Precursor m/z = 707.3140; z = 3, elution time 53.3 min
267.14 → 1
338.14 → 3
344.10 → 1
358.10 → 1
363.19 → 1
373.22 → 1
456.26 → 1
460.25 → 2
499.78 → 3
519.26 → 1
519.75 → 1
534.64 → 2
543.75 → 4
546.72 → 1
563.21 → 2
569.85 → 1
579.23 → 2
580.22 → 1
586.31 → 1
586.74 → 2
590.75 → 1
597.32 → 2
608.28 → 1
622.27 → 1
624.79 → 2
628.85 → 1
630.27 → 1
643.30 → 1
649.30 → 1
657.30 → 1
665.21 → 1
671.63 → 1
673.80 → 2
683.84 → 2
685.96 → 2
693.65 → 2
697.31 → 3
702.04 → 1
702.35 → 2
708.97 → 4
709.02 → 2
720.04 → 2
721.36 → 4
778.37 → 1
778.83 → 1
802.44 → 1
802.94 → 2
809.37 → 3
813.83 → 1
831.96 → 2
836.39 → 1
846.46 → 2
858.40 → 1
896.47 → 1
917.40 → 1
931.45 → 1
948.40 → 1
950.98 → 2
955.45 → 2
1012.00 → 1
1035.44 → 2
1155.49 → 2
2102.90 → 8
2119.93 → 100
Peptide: C[Pyro-carbamidomethyl]YDKELLEHAANESGIC[Carbamidomethyl]K
Confidence: 0.35
Close rivals: NAEATGGSFTKTNSMEEAFK - 0.10
The fragments do not clearly separate these candidates.
Labelled peaks, taking the likeliest candidate: y10 2+ 543.75; y11 2+ 608.28; b11 2+ 657.30; y13 2+ 721.36; b13 2+ 778.83; b14-NH3 2+ 813.83; y9-H2O 931.45; parent 2119.93

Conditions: Protein cleavage by trypsin.